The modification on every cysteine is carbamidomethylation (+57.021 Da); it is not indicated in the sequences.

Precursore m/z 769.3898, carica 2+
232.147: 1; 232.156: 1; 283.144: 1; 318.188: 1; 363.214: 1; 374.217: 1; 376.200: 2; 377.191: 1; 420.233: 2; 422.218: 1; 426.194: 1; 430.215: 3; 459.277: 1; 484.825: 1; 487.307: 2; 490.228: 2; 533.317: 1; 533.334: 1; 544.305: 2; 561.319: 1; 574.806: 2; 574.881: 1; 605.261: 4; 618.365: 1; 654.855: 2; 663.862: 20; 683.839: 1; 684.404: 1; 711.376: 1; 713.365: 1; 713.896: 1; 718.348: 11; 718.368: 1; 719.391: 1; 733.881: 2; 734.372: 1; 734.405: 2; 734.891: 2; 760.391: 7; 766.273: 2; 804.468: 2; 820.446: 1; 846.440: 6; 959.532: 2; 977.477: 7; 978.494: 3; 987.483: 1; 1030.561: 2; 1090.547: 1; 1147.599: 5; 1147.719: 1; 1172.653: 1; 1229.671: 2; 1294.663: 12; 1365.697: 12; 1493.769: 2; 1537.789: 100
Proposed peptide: ATAFGLMKIDEEGR - 0.99
Formula: C66H108N18O22S
Bond coverage: 11 of 13
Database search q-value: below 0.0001
Order not fixed by the main ion series: G13-R14
Fragment annotation:
232.147: 1 = y2; 232.156: 1 = unknown; 283.144: 1 = unknown; 318.188: 1 = unknown; 363.214: 1 = unknown; 374.217: 1 = unknown; 376.200: 2 = unknown; 377.191: 1 = unknown; 420.233: 2 = unknown; 422.218: 1 = unknown; 426.194: 1 = unknown; 430.215: 3 = b5-18; 459.277: 1 = unknown; 484.825: 1 = unknown; 487.307: 2 = unknown; 490.228: 2 = y4; 533.317: 1 = a6; 533.334: 1 = unknown; 544.305: 2 = unknown; 561.319: 1 = b6; 574.806: 2 = unknown; 574.881: 1 = unknown; 605.261: 4 = y5; 618.365: 1 = unknown; 654.855: 2 = unknown; 663.862: 20 = unknown; 683.839: 1 = unknown; 684.404: 1 = unknown; 711.376: 1 = unknown; 713.365: 1 = unknown; 713.896: 1 = unknown; 718.348: 11 = y6; 718.368: 1 = unknown; 719.391: 1 = unknown; 733.881: 2 = y13^2; 734.372: 1 = unknown; 734.405: 2 = unknown; 734.891: 2 = unknown; 760.391: 7 = prec-18^2; 766.273: 2 = unknown; 804.468: 2 = unknown; 820.446: 1 = b8; 846.440: 6 = y7; 959.532: 2 = unknown; 977.477: 7 = y8; 978.494: 3 = unknown; 987.483: 1 = unknown; 1030.561: 2 = b10-18; 1090.547: 1 = y9; 1147.599: 5 = y10; 1147.719: 1 = unknown; 1172.653: 1 = unknown; 1229.671: 2 = unknown; 1294.663: 12 = y11; 1365.697: 12 = y12; 1493.769: 2 = unknown; 1537.789: 100 = prec

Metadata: Sample organism: Arabidopsis thaliana. Sample details: material: seedlings; time: 10 days; extract: anti-GFP immunoprecipitation. For digestion, trypsin was used. Precursors were fragmented using CID; instrument: timsTOF Pro.